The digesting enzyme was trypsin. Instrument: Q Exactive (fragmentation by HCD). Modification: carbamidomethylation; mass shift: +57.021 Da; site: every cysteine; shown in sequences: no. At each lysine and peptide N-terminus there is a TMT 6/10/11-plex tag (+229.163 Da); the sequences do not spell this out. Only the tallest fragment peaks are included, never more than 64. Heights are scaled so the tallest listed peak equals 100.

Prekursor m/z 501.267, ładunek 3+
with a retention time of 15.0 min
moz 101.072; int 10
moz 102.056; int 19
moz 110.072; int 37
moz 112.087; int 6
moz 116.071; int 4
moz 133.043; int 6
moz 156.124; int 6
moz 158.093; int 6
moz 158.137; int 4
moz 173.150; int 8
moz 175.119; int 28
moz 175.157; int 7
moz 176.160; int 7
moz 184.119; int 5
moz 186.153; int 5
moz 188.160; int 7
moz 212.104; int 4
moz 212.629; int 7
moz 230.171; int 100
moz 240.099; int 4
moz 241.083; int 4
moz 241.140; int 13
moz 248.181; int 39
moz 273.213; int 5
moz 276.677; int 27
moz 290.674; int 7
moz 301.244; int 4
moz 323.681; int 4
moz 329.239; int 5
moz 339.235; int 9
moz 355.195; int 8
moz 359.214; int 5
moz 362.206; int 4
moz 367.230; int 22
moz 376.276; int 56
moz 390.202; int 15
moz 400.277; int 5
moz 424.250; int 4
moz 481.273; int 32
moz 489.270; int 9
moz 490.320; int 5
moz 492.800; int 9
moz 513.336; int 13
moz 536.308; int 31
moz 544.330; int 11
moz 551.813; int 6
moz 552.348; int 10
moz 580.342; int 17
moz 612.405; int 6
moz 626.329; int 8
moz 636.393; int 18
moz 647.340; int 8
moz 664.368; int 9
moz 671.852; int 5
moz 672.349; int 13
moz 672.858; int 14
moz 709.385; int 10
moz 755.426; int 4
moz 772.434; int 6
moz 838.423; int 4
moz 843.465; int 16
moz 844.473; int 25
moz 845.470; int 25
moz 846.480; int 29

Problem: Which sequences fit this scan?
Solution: HGGVEEQCK
Chance of being right: 99%

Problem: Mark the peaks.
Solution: 101.072 [imm Q]; 102.056 [imm E]; 110.072 [imm H]; 133.043 [imm C(cam)]; 184.119 [b_1(2+)]; 212.629 [b_2(2+)]; 230.171 [whole tag]; 241.140 [b_3(2+)]; 290.674 [b_4(2+)]; 339.235 [a_1]; 355.195 [b_5(2+)]; 367.230 [b_1]; 376.276 [y_1]; 424.250 [b_2]; 481.273 [b_3]; 536.308 [y_2]; 552.348 [a_4]; 580.342 [b_4]; 647.340 [y_3-NH3]; 664.368 [y_3]; 709.385 [b_5]; 838.423 [b_6]

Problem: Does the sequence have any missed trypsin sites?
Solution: Missed cleavages: none.

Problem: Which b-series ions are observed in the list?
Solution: b1, b2, b3, b4, b5 and b6.

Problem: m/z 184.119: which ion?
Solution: The peak at m/z 184.119 is b_1(2+): the first residue (H), charge 2+.